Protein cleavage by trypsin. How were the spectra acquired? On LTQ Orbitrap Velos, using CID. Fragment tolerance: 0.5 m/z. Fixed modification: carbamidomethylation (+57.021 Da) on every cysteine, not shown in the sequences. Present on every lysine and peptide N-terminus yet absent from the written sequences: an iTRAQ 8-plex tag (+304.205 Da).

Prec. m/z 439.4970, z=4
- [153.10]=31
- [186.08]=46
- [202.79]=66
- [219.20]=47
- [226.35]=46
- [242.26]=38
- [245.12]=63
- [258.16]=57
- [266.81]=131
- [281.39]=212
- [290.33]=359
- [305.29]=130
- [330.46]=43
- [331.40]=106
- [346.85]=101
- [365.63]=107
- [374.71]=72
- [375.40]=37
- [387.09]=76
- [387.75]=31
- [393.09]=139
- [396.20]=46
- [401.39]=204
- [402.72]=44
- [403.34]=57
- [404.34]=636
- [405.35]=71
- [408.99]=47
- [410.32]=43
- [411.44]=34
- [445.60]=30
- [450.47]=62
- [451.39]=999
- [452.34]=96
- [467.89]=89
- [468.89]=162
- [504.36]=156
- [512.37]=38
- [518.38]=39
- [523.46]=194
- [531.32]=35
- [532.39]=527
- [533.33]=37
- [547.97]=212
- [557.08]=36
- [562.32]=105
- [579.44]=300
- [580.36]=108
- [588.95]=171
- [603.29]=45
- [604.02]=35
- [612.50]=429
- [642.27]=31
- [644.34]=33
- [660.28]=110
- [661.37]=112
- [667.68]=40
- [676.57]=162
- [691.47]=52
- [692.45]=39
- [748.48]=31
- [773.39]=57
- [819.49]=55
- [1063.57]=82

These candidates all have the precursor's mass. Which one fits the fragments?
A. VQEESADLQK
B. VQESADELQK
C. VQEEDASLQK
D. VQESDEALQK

Answer: B
Tally of matched b and y ions: 13 for A, 18 for B, 13 for C and 15 for D.

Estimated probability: 0.99
Annotated peaks: 451.39 = y1 | 226.35 = y1++ | 579.44 = y2 | 290.33 = y2++ | 346.85 = y3++ | 468.89 = y5++ | 547.97 = y7++ | 612.50 = y8++ | 676.57 = y9++ | 404.34 = b1 | 266.81 = b2++ | 661.37 = b3 | 331.40 = b3++ | 748.48 = b4 | 819.49 = b5 | 410.32 = b5++ | 467.89 = b6++ | 1063.57 = b7 | 588.95 = b8++ | 562.32 = y2-NH3 | 401.39 = b5-H2O++ | 523.46 = b7-H2O++ | 504.36 = a2 or y6++ | 532.39 = b2 or b7++ | 405.35 = b1 isotope | 452.34 = y1 isotope | 580.36 = y2 isotope